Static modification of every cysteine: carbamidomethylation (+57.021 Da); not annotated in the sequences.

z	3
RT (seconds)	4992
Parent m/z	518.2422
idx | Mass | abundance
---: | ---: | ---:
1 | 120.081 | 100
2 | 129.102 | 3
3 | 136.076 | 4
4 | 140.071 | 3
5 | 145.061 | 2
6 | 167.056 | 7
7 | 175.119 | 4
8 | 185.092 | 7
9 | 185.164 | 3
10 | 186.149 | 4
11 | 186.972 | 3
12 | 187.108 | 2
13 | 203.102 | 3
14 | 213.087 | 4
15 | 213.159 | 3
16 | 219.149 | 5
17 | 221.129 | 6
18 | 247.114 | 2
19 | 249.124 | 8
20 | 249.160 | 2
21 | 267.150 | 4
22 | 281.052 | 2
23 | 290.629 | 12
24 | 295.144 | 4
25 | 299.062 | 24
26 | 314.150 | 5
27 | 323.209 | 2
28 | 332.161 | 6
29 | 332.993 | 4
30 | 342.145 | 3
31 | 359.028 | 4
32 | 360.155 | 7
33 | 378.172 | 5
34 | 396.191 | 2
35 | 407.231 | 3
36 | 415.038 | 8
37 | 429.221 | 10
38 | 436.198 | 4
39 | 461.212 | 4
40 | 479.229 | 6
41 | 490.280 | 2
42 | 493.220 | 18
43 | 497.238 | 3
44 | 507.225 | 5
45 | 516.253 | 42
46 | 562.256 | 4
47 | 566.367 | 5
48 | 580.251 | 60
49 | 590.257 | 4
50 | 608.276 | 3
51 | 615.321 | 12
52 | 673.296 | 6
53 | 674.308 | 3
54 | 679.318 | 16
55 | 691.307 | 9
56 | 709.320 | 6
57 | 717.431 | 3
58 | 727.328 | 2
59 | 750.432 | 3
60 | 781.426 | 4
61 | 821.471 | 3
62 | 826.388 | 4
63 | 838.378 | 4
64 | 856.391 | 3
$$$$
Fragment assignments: 120.081 = imm(F), 580.251 = y5, 516.253 = y5-CH4SO, 493.220 = y4, 679.318 = y6, 615.321 = y6-CH4SO, 290.629 = y5(2+), 429.221 = y4-CH4SO, 249.124 = internal TF, 360.155 = b3-H2O, 709.320 = b6-H2O, 221.129 = internal TF-CO, 507.225 = b4-H2O, 826.388 = y7, 213.087 = b2-H2O, 267.150 = internal FF-CO, 436.198 = y3, 295.144 = internal FF, 175.119 = y1, 856.391 = b7-H2O, 497.238 = internal TFFT, 203.102 = a2, 608.276 = b5-H2O, 145.061 = internal SG, 396.191 = internal TFF, 247.114 = y4(2+), 187.108 = internal VS, 727.328 = b6
Possible identities: {"ETFFTTFVSGNM(ox)R": 0.99}
PTMs: oxidation on M12; Elemental formula: C69H101N17O22S; Calculated mass: 1551.7028 Da; Precursor error: +1.3 ppm; Cleavages seen: 6 of 12

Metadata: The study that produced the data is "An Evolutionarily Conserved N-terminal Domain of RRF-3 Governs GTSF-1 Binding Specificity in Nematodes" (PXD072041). Organisms in this study: Caenorhabditis briggsae and Pristionchus pacificus. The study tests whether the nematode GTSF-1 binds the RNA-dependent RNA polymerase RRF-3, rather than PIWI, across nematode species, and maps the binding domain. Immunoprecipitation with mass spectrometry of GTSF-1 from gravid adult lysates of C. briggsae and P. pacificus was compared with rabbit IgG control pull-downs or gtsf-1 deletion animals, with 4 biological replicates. Conditions of this sample: material: whole animals (gravid adults); genotype: wild type; treatment: IgG control (rabbit IgG); time: adult; extract: immunoprecipitation. Protease for the digest: trypsin. Data were collected with HCD fragmentation on Q Exactive Plus.